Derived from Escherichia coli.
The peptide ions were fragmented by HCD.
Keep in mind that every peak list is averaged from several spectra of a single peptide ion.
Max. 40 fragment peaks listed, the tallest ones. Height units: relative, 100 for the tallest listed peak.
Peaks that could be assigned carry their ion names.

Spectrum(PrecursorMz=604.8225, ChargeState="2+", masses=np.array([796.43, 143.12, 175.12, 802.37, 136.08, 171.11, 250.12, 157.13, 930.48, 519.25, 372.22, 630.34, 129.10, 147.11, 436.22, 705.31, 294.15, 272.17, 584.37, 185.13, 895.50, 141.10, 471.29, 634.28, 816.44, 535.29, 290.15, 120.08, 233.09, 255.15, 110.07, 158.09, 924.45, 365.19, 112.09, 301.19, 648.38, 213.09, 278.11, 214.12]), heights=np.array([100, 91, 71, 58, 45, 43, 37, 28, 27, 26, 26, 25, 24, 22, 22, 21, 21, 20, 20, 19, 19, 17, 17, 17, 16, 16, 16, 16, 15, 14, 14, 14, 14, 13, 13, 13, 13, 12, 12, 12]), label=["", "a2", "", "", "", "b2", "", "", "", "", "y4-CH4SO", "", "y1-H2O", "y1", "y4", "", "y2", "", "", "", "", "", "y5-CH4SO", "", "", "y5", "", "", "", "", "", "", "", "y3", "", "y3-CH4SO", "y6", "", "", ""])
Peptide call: AVTGTMLVAAM(ox)K, favoured or AVS(me)GTMLVAAM(ox)K, outside chance